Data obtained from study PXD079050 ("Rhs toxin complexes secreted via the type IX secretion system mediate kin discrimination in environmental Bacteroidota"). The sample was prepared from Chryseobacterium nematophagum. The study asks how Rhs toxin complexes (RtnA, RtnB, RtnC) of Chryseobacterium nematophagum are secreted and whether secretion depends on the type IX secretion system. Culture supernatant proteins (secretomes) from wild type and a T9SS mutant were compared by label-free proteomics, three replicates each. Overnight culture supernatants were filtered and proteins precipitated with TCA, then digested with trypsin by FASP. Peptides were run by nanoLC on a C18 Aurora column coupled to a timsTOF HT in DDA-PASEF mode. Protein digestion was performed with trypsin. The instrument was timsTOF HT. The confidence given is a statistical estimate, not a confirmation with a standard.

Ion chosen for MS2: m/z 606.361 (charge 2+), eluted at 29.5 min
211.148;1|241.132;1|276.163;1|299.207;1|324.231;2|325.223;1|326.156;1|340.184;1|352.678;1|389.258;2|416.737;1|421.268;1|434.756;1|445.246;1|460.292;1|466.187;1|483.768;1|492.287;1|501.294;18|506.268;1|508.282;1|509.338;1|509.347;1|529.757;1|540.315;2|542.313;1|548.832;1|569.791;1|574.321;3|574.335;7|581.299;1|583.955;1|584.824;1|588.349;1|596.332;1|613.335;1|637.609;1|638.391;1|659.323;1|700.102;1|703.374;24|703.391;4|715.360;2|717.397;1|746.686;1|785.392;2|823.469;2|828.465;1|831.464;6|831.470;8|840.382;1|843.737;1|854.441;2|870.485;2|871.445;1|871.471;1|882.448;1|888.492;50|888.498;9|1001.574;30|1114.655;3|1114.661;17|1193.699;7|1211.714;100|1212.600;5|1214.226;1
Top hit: PLIGKENAITR, probability 99%
Calculated monoisotopic mass: 1210.7034 Da | Bond coverage: 9 of 10 | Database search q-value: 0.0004 | Specificity: one end was not made by the enzyme | Order taken from the database: T10-R11
Fragment annotation: b2 = 211.15, y2 = 276.16, internal-IGK = 299.21, b3 = 324.23, y3 = 389.26, y4 = 460.29, y9-18(2+) = 492.29, y9(2+) = 501.29, b5 = 509.35, y10-18(2+) = 548.83, y5 = 574.34, b6 = 638.39, y6 = 703.37, b8 = 823.47, y7 = 831.47, y8-18 = 870.49, y8-17 = 871.47, y8 = 888.49, y9 = 1001.57, y10 = 1114.66, precursor = 1211.71